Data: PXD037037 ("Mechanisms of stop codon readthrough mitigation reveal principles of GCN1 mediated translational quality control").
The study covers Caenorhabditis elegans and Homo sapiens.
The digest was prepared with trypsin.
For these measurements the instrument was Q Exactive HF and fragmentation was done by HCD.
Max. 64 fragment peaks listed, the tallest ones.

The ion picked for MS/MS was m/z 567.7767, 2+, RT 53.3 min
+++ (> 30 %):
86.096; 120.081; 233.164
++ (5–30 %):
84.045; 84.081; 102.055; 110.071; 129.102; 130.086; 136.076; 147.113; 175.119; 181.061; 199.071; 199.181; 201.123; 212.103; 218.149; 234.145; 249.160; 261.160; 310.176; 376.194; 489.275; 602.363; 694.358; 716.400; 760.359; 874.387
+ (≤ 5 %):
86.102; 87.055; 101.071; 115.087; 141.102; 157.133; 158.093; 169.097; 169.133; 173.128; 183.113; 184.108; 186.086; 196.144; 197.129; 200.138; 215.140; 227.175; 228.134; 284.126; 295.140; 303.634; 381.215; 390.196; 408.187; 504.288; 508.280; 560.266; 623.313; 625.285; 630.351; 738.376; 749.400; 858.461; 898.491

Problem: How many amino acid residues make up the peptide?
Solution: The peptide is 9 residues long.

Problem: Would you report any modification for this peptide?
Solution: No.

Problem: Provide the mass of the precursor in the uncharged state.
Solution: The calculation (m/z − 1.00728) × 2 returns 1133.539 Da.

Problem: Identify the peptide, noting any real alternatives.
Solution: FLNAESYYK
Est. probability: 99%

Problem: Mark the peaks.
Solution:
147.113 → y1+
310.176 → y2+
560.266 → y4+
760.359 → y6+
874.387 → y7+
261.160 → b2+
129.102 → y1-H2O+
130.086 → y1-NH3+
233.164 → a2+
158.093 → int NA-CO
186.086 → int NA
200.138 → int LN-CO
228.134 → int LN
84.045 → immonium E-H2O
84.081 → immonium K-NH3
86.096 → immonium L/I
87.055 → immonium N
102.055 → immonium E
120.081 → immonium F
136.076 → immonium Y

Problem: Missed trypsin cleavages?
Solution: Missed sites: 0.